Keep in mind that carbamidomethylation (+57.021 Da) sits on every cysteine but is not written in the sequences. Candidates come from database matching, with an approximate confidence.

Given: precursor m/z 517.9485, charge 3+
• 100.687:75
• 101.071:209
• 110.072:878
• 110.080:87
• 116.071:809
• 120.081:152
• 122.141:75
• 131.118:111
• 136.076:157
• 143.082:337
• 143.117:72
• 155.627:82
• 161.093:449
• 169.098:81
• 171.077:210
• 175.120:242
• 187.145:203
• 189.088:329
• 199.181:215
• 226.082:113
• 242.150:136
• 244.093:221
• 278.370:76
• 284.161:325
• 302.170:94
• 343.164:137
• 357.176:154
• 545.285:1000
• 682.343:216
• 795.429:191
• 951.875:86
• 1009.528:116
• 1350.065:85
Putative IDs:
* STLLQDVLHPAMAR (99%)
Elemental formula: C67H114N20O20S
Calculated monoisotopic mass: 1550.8239 Da
Intensity explained: 65%
Bond coverage: 7 of 13
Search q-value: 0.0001
Source protein: UvrABC system protein A (uvrA2, Q0K0W6)
Protein positions: 673-686
Organism: Cupriavidus necator
Neutral mass: 1550.824 Da
Residues whose order the peaks leave open: S1-T2, L4-Q5, D6-V7, P10-A13
Interpreted peaks: 101.071 is immonium Q; 110.072 is immonium H; 161.093 is a2; 169.098 is internal PA; 171.077 is b2-H2O; 175.120 is y1; 189.088 is b2; 242.150 is internal LQ; 244.093 is internal QD; 284.161 is b3-H2O; 302.170 is b3; 343.164 is internal QDV; 357.176 is internal LQD; 545.285 is y5; 682.343 is y6; 795.429 is y7; 1009.528 is y9

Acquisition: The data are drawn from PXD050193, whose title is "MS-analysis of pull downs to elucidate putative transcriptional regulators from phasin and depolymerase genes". The sample analysed here came from Cupriavidus necator H16. Sample details: strain: Re2058/pCB113 (derived from H16); material: promoter pull-down eluate from crude protein extract; medium: mineral salts medium with canola oil and urea; treatment: promoter DNA pull-down. Protein cleavage by trypsin. Data acquired on Q Exactive HF. These are deconvoluted peaks, so an ion of higher charge, the precursor included, can appear at its 1+ m/z.